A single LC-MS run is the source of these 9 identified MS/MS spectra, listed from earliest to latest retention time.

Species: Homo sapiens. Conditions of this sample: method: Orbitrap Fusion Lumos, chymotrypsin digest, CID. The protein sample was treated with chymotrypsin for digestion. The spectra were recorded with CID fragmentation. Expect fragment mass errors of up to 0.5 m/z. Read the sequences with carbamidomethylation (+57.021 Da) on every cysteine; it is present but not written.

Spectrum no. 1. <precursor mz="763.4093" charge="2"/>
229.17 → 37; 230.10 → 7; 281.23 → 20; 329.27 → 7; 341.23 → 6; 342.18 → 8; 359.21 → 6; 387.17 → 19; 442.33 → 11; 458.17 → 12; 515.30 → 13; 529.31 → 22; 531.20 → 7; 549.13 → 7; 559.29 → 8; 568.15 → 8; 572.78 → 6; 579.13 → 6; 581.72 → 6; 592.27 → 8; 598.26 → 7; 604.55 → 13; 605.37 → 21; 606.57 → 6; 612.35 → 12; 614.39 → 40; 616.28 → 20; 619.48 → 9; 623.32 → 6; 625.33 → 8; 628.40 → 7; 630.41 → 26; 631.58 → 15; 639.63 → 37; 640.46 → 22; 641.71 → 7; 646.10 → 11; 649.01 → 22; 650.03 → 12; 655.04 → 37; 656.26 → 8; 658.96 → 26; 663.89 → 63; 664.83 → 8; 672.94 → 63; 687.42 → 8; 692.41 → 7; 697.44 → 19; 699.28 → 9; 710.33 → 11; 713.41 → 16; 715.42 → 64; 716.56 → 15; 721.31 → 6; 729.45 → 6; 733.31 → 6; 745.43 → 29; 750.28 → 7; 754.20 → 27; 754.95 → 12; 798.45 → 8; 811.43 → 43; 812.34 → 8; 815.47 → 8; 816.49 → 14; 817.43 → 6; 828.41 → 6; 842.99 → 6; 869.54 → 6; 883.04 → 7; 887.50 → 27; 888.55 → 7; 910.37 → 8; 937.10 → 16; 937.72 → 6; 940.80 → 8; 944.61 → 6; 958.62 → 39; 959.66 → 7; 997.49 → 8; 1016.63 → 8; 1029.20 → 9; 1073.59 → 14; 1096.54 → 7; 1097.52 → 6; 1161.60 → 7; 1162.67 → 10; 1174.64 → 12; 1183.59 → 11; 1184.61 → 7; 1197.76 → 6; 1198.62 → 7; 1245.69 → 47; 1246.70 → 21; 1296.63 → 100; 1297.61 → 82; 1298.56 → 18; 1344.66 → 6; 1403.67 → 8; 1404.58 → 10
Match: SLKLSSVTAADTAVY
P(correct): 0.99
Calculated mass: 1524.8035 Da | Precursor error: +0.3 ppm | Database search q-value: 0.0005 | Precursor neutral mass: 1524.804 Da | Residues whose order the peaks leave open: S1-K3
Peak identities:
281.23	y(2)
329.27	b(3)
442.33	b(4)
529.31	b(5)
568.15	y(5)
616.28	b(6)
672.94	b(14)++
687.42	a(7)
692.41	y(7)-H2O
697.44	b(7)-H2O
710.33	y(7)
715.42	b(7)
716.56	b(7) 13C
798.45	b(8)-H2O
811.43	y(8)
812.34	y(8) 13C
816.49	b(8)
817.43	b(8) 13C
869.54	b(9)-H2O
887.50	b(9)
888.55	b(9) 13C
910.37	y(9)
958.62	b(10)
959.66	b(10) 13C
997.49	y(10)
1073.59	b(11)
1174.64	b(12)
1197.76	y(12)
1245.69	b(13)
1246.70	b(13) 13C
1344.66	b(14)

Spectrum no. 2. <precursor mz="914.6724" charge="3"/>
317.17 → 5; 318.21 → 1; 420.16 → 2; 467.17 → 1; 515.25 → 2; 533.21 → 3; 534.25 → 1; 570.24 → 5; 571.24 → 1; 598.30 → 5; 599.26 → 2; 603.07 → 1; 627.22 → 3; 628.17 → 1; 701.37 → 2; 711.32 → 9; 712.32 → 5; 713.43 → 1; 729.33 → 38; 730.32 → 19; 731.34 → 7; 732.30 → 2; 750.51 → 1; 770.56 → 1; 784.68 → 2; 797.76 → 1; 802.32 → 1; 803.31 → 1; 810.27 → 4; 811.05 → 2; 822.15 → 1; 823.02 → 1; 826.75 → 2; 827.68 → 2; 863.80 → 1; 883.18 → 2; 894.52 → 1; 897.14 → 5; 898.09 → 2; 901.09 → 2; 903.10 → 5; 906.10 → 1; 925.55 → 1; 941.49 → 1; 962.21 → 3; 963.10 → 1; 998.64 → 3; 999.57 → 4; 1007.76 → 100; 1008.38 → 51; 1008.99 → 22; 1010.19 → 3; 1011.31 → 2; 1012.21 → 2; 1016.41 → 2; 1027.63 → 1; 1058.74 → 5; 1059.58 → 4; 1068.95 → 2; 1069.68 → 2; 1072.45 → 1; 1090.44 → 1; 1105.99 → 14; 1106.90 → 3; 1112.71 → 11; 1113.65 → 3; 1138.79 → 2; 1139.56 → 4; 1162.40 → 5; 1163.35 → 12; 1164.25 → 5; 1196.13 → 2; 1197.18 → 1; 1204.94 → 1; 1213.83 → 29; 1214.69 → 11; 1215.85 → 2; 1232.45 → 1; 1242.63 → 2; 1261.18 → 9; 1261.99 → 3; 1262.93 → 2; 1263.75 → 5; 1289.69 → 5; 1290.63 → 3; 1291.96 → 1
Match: SCGDLPVPGGCGSECHEGCVCDEGF
P(correct): 0.90
Calculated mass: 2740.9921 Da | Precursor error: +1.2 ppm | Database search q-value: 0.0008 | Precursor neutral mass: 2740.995 Da | Residues whose order the peaks leave open: S1-L5, P6-V7, P8-C19, C21-D22, E23-F25
Peak identities:
533.21	b(5)
534.25	b(5) 13C
570.24	b(12)-H2O++
627.22	y(5)
628.17	y(5) 13C
701.37	a(7)
711.32	b(7)-H2O
712.32	b(7)-H2O 13C
729.33	b(7)
730.32	b(7) 13C
1007.76	y(18)++
1008.38	b(19)++
1139.56	b(12)-H2O
1196.13	b(22)++

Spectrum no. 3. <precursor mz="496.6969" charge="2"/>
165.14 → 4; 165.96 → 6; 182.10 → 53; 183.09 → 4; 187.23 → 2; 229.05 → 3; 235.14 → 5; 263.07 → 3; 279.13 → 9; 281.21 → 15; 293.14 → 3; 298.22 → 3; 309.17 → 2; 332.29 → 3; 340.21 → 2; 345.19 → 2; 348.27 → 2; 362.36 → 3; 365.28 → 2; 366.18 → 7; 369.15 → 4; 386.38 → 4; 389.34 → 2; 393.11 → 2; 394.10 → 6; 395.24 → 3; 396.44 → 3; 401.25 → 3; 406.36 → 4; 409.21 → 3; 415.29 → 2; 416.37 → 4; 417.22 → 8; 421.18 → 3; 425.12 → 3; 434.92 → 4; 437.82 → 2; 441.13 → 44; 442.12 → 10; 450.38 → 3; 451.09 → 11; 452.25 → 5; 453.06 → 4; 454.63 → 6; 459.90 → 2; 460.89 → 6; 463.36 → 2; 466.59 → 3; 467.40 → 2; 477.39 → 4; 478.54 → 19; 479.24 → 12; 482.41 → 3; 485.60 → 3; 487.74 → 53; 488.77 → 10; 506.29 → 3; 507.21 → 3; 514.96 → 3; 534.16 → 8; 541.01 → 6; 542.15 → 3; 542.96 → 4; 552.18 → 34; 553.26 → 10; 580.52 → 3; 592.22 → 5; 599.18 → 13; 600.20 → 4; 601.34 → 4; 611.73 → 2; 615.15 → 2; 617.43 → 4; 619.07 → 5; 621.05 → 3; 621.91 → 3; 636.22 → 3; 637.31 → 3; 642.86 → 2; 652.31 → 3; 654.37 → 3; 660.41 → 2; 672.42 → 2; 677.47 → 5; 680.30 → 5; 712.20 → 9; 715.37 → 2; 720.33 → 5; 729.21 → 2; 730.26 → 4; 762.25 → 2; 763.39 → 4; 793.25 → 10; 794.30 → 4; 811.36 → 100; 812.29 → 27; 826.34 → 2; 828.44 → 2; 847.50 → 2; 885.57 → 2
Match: DFMGTCVY
P(correct): 0.99
Calculated mass: 991.3779 Da | Precursor error: +1.3 ppm | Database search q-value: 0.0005 | Precursor neutral mass: 991.379 Da | Residues whose order the peaks leave open: D1-F2
Peak identities:
182.10	y(1)
235.14	a(2)
281.21	y(2)
366.18	a(3)
394.10	b(3)
441.13	y(3)
442.12	y(3) 13C
451.09	b(4)
487.74	precursor-H2O++
534.16	b(5)-H2O
552.18	b(5)
553.26	b(5) 13C
599.18	y(5)
600.20	y(5) 13C
712.20	b(6)
730.26	y(6)
793.25	b(7)-H2O
794.30	b(7)-H2O 13C
811.36	b(7)
812.29	b(7) 13C

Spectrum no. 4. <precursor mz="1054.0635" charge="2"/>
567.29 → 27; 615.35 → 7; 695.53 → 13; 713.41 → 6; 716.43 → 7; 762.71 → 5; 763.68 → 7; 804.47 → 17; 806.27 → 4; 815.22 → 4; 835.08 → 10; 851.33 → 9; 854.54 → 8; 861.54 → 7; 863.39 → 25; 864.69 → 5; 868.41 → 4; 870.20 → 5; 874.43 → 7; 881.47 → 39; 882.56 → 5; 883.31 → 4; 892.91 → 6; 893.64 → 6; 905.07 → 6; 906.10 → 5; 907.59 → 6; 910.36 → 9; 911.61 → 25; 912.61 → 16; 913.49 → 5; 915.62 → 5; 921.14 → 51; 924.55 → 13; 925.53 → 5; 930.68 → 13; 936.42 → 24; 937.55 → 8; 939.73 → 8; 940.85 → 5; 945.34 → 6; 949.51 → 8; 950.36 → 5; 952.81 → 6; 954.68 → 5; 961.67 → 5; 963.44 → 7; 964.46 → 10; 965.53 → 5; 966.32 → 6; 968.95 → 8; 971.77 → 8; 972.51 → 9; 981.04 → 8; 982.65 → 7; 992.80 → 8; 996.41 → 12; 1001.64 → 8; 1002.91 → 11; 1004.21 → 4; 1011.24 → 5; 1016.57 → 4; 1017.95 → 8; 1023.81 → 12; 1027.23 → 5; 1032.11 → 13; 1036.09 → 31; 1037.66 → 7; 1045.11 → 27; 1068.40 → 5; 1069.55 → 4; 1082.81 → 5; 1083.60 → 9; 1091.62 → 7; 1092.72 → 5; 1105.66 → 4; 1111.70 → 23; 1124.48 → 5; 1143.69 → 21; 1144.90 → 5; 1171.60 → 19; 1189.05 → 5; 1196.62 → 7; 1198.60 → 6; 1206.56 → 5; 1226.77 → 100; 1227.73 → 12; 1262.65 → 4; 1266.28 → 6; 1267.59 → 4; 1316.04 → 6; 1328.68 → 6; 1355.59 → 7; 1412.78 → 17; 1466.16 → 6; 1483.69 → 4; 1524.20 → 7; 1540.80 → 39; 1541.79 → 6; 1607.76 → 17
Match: AVTSILRVAAEDWKKGDTF
P(correct): 0.99
Calculated mass: 2106.1110 Da | Precursor error: +0.7 ppm | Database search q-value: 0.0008 | Precursor neutral mass: 2106.112 Da | Residues whose order the peaks leave open: A1-V8, G16-D17
Peak identities:
567.29	y(5)
695.53	y(6)
713.41	a(7)
835.08	b(15)++
863.39	y(7)-H2O or b(16)++
881.47	y(7)
882.56	y(7) 13C
893.64	b(9)-H2O
911.61	b(9)
912.61	b(9) 13C
921.14	b(17)++
954.68	a(10)
971.77	b(18)++
982.65	b(10)
996.41	y(8)
1045.11	precursor-H2O++
1111.70	b(11)
1196.62	y(10)
1226.77	b(12)
1227.73	b(12) 13C
1267.59	y(11)
1412.78	b(13)
1540.80	b(14)
1541.79	b(14) 13C

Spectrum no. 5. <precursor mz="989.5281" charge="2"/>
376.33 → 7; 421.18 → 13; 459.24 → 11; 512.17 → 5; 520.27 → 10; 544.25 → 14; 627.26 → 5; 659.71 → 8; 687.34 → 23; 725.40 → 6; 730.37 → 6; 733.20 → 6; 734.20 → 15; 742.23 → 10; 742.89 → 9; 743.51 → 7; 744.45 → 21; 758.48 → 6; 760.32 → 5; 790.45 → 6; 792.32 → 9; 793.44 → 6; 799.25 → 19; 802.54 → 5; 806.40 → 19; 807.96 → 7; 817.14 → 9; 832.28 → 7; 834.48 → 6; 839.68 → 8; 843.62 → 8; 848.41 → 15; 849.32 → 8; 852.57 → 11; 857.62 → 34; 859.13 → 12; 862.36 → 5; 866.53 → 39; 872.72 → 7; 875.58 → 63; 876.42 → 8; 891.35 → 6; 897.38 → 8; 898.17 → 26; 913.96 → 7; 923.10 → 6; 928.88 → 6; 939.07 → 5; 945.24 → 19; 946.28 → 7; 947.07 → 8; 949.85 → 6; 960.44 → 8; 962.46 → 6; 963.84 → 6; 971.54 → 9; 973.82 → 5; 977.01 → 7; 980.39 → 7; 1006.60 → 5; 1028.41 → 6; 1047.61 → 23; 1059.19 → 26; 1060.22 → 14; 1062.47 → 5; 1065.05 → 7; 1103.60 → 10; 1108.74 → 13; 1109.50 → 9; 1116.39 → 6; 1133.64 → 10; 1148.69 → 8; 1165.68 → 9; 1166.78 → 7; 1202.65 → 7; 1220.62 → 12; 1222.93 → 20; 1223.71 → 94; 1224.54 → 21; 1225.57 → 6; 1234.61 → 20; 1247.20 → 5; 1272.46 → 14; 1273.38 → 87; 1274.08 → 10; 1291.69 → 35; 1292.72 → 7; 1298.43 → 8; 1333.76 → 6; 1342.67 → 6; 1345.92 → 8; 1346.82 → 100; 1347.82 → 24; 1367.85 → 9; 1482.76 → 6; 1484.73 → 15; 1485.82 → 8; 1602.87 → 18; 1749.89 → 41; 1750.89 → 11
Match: GKGTTVTVSSGSASAPTLFPL
P(correct): 0.99
Calculated mass: 1977.0419 Da | Precursor error: -0.1 ppm | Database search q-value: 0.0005 | Precursor neutral mass: 1977.042 Da | Residues whose order the peaks leave open: G1-V6, S9-S12, P16-L18, P20-L21
Peak identities:
376.33	y(3)
544.25	b(6)
627.26	b(7)-H2O
687.34	y(6)
744.45	b(8)
758.48	y(7)
866.53	b(19)-H2O++
875.58	b(19)++
1062.47	b(12)
1133.64	b(13)
1202.65	b(14)-H2O
1220.62	b(14)
1234.61	y(13)
1291.69	b(15)
1292.72	b(15) 13C
1333.76	y(14)
1602.87	b(18)
1749.89	b(19)
1750.89	b(19) 13C

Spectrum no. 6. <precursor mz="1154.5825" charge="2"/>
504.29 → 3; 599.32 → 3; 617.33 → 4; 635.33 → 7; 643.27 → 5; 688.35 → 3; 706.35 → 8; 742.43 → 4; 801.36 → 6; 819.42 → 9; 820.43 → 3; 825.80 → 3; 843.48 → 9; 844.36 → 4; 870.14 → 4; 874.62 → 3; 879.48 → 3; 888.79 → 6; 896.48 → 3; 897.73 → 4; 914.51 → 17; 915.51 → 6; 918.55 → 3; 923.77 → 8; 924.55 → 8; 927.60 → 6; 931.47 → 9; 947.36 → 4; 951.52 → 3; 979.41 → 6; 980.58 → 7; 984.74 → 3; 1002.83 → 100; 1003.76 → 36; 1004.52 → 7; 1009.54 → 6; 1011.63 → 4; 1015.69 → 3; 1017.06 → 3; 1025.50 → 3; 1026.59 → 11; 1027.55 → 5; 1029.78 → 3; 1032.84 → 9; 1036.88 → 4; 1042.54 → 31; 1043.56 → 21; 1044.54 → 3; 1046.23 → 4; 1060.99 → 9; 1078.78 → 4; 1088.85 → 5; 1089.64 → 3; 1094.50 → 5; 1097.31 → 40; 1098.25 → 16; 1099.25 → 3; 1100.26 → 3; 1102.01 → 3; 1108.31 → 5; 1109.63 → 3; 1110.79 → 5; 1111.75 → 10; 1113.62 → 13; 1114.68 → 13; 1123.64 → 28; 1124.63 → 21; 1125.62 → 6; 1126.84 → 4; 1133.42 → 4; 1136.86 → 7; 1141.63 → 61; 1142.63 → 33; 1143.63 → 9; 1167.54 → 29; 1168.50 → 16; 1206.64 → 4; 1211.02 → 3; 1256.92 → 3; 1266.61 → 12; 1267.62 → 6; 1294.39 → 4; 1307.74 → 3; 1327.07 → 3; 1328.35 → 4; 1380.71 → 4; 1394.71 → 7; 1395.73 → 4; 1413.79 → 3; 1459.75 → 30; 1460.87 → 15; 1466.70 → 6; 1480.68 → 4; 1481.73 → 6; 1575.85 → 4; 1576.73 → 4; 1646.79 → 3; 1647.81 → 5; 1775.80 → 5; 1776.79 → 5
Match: DWNARVTAKVPSSYAEALCGL
P(correct): 0.90
Calculated mass: 2307.1318 Da | Precursor error: +8.1 ppm | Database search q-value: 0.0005 | Precursor neutral mass: 2307.150 Da | Residues whose order the peaks leave open: W2-R5, P11-Y14, A17-C19, G20-L21
Peak identities:
643.27	b(5)
742.43	b(6)
843.48	b(7)
844.36	b(7) 13C
914.51	b(8)
915.51	b(8) 13C
1025.50	b(9)-NH3
1042.54	b(9)
1043.56	b(9) 13C
1060.99	b(19)++
1097.31	y(20)++
1113.62	a(10)
1123.64	b(10)-H2O
1141.63	b(10)
1142.63	b(10) 13C
1167.54	y(11)
1168.50	y(11) 13C
1266.61	y(12)
1267.62	y(12) 13C
1307.74	b(12)-H2O
1575.85	b(14)
1576.73	b(14) 13C
1646.79	b(15)
1647.81	y(16)-H2O
1775.80	b(16)
1776.79	b(16) 13C

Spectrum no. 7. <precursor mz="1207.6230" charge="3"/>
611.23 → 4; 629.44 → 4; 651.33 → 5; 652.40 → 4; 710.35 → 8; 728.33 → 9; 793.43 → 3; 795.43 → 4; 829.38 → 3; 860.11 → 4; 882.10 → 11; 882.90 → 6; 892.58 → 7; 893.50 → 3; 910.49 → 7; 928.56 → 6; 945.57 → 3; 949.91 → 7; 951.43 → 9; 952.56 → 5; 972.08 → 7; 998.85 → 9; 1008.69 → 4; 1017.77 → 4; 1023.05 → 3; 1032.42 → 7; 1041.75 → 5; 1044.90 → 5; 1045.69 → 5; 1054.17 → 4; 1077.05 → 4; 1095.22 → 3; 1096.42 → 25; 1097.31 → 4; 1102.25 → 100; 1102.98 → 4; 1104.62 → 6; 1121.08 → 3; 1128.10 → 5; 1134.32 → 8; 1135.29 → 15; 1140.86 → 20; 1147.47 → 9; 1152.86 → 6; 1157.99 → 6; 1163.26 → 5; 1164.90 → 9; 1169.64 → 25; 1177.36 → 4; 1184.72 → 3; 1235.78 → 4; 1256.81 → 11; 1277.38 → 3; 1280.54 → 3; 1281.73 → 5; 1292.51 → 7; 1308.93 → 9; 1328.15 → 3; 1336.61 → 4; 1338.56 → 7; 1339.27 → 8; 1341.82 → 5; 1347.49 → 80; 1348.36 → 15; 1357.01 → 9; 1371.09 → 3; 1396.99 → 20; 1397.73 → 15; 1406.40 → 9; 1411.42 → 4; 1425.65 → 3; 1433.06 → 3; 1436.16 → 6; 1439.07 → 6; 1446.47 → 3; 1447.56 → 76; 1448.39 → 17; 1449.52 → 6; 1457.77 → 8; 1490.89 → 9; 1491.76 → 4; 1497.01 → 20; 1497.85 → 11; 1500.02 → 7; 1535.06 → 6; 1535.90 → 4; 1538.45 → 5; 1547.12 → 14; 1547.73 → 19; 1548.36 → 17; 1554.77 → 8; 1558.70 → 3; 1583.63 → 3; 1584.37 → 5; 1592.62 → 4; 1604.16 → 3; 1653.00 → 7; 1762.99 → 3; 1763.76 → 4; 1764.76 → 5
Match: DSDPITVTVPVEVSRKNPKFMETVAEKALQEY
P(correct): 0.99
Calculated mass: 3619.8444 Da | Precursor error: +0.8 ppm | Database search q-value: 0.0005 | Precursor neutral mass: 3619.847 Da | Residues whose order the peaks leave open: S2-D3, P4-I5, P10-E12, S14-K19, F20-M21, E22-V24, A25-E31
Peak identities:
611.23	b(6)-H2O
710.35	b(7)-H2O
728.33	b(7)
829.38	b(8)
928.56	b(9)
951.43	y(8)
952.56	y(8) 13C
1102.25	y(29)+++
1135.29	y(19)++
1147.47	b(31)+++
1169.64	y(31)+++
1184.72	y(20)++
1280.54	y(11)
1347.49	y(23)++
1396.99	y(24)++
1447.56	y(25)++
1490.89	b(27)-H2O++
1497.01	y(26)++
1547.73	y(27)++
1558.70	y(13)

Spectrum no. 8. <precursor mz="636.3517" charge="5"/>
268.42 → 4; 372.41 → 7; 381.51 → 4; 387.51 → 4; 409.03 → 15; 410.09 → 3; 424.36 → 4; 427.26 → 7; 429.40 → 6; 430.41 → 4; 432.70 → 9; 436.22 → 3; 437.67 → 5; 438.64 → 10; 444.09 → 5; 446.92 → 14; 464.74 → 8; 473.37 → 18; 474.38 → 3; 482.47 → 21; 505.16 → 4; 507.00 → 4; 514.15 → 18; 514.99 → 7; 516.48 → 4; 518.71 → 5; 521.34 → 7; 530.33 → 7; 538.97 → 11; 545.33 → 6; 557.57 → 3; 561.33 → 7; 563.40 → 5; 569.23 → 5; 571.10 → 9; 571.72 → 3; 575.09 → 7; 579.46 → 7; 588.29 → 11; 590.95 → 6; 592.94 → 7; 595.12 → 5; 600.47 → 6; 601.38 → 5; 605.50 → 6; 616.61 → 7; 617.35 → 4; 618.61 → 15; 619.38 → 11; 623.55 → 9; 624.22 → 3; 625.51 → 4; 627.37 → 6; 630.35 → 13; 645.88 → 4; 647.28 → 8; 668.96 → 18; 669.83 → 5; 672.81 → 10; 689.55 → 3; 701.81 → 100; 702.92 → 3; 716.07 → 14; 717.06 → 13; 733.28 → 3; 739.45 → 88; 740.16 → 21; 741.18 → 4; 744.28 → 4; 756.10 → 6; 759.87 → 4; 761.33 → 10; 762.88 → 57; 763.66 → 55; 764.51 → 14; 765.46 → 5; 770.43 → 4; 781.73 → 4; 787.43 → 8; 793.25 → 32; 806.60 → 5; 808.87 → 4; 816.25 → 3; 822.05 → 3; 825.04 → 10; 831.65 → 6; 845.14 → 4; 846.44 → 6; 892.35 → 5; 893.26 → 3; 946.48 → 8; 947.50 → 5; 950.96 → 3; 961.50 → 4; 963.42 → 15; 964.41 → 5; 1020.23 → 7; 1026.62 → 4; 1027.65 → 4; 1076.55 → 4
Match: TGSRSASNMAIVDVKMVSGFIPLKPTVKML
P(correct): 0.99
Calculated mass: 3176.7124 Da | Precursor error: +3.1 ppm | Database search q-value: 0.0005 | Precursor neutral mass: 3176.722 Da | Residues whose order the peaks leave open: T1-S7, D13-M16, S18-I21, P22-L23, K24-L30
Peak identities:
409.03	y(7)++
446.92	b(9)++
473.37	y(4)-NH3 or b(10)-H2O++
482.47	b(10)++
514.15	y(9)++
538.97	b(11)++
588.29	b(12)++
630.35	b(7)-NH3 or y(17)+++
647.28	b(7)
701.81	y(19)+++
716.07	y(13)++
739.45	y(20)+++
761.33	b(8)
762.88	y(21)+++
825.04	b(16)++
892.35	b(9)
893.26	b(9) 13C
963.42	b(10)
964.41	b(10) 13C
1026.62	y(9)

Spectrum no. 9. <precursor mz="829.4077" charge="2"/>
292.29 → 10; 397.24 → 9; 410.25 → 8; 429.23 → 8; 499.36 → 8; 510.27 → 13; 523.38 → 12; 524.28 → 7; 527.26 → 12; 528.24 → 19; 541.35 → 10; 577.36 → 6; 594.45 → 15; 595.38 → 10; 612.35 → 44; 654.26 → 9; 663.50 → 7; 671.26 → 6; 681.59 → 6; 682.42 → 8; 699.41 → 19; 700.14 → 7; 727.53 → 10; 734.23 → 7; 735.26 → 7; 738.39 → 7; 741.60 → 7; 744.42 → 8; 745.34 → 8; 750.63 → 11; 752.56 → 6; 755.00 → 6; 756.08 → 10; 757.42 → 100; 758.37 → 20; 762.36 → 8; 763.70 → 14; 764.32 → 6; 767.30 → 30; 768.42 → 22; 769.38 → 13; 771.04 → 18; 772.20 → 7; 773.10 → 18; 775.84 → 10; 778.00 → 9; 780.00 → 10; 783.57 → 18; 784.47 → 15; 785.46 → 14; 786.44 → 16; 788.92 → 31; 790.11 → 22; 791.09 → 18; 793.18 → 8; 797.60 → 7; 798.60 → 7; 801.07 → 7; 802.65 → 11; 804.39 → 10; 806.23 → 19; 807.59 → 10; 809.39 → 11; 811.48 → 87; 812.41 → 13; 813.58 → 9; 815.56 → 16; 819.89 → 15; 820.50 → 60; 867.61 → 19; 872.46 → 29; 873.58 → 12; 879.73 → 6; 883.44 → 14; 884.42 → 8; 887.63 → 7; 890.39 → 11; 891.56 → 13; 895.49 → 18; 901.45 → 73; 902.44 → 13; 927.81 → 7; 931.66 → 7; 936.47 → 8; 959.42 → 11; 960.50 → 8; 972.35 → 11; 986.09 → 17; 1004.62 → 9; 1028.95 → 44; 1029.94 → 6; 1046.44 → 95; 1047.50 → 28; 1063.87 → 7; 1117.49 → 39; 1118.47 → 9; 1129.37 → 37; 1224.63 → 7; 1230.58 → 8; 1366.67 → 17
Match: SLNLLASSDPPEAASW
P(correct): 0.99
Calculated mass: 1656.7995 Da | Precursor error: +0.8 ppm | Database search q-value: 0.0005 | Precursor neutral mass: 1656.801 Da | Residues whose order the peaks leave open: S1-L4, P10-E12, S15-W16
Peak identities:
410.25	b(4)-H2O
523.38	b(5)-H2O
541.35	b(5)
594.45	b(6)-H2O
612.35	b(6)
682.42	b(7)-NH3
699.41	b(7)
757.42	y(7)
758.37	y(7) 13C
786.44	b(8)
820.50	precursor-H2O++
872.46	y(8)
873.58	y(8) 13C
883.44	b(9)-H2O
901.45	b(9)
902.44	b(9) 13C
959.42	y(9)
960.50	y(9) 13C
1046.44	y(10)
1047.50	y(10) 13C
1117.49	y(11)
1118.47	y(11) 13C
1224.63	b(12)
1230.58	y(12)
1366.67	b(14)